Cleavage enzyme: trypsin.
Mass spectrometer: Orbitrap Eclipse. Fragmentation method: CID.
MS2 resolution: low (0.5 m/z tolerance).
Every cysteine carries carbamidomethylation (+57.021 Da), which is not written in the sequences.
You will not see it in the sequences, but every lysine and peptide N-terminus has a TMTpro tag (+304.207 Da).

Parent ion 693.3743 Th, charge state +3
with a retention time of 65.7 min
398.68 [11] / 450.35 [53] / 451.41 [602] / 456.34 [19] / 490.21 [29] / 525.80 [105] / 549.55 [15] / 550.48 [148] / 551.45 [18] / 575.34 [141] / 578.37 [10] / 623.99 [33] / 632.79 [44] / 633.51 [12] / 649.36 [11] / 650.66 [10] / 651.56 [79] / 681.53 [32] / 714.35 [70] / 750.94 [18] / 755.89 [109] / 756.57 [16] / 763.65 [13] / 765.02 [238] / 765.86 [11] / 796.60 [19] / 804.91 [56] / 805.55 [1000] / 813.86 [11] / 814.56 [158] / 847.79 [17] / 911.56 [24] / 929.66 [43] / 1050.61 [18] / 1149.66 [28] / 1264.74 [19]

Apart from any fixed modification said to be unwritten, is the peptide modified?
No.

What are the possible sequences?
CLANTDAVDYTVK 99%

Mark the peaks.
y1 = 451.41 | b6^2+ = 490.21 | b7^2+ = 525.80 | y2 = 550.48 | y2 iso1 = 551.45 | b8^2+ = 575.34 | b2 = 578.37 | b9-18^2+ = 623.99 | b9^2+ = 632.79 | y3 = 651.56 | b10^2+ = 714.35 | b11-18^2+ = 755.89 | b11^2+ = 765.02 | b12-18^2+ = 805.55 | y4 = 814.56 | y5-18 = 911.56 | y5 = 929.66 | b7 = 1050.61 | b8 = 1149.66 | b9 = 1264.74

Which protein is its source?
Protein-lysine 6-oxidase (DEJ46_37965, A0A5P2B4V0), residues 470 to 482.